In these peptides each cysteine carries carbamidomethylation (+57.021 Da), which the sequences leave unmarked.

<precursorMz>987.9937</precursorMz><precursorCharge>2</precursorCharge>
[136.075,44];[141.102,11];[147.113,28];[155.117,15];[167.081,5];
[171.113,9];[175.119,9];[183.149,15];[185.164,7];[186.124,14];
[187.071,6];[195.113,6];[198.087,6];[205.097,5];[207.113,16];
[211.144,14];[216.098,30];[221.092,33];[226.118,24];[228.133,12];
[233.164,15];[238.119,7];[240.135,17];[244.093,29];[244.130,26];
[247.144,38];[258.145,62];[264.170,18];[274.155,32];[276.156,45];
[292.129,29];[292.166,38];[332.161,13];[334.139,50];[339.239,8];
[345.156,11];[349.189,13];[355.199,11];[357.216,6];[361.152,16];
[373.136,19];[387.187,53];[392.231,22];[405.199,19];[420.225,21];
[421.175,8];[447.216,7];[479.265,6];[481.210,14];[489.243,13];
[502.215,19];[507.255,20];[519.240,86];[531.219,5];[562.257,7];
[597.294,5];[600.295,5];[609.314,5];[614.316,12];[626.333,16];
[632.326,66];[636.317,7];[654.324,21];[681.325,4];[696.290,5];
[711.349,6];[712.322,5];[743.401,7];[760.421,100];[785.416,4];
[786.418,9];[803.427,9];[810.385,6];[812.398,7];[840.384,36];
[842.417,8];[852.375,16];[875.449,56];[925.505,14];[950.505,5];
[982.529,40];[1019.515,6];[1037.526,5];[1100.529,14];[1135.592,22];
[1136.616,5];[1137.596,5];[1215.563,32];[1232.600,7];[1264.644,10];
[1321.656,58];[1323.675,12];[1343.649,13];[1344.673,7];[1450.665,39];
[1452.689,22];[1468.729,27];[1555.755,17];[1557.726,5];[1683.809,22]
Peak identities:
760.421	y6
519.240	y4
632.326	y5
258.145	y2-H2O
1321.656	y11
875.449	y7
387.187	y3-H2O
334.139	FGE internal
276.156	y2
136.075	imm. Y
292.166	b2
840.384	b8
221.092	YG internal
274.155	b2-H2O
1215.563	b11
216.098	GAS internal
244.093	NE internal
292.129	YGA internal
147.113	y1
1468.729	y12
244.130	DK internal
1135.592	y9
392.231	a4
1683.809	y15
654.324	b6
420.225	b4
507.255	b5
373.136	NEE internal
502.215	y4-NH3
405.199	y3
264.170	a2
1555.755	y13
626.333	a6
481.210	FGEF internal
1100.529	b10
332.161	b3-NH3
349.189	b3
489.243	b5-H2O
1343.649	b12
228.133	LN internal
614.316	y5-H2O
1264.644	y10
421.175	SFGE internal
842.417	y15++
812.398	a8
636.317	b6-H2O
743.401	y6-NH3
187.071	GE internal
198.087	GAS-H2O internal
357.216	IDK internal
711.349	b7
479.265	a5
205.097	FG internal
First choice: KYGASFGEFIDKLNEEK
Match probability: 99%
Calculated mass: 1973.9735 Da | Precursor error: -0.3 ppm | Share of listed intensity explained: 72% | Bonds covered: 14 of 16 | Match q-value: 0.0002 | Neutral mass: 1973.973 Da | Residues the ladder does not order: K1-Y2, F9-I10

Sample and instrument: Origin (species): Mus musculus. Conditions of this sample: material: heart mitochondria; extract: digitonin, BN-PAGE gel slices. Peptides were produced with trypsin as the protease. Run on Q Exactive. Fragments with a clear isotope pattern were recalculated as singly charged ions.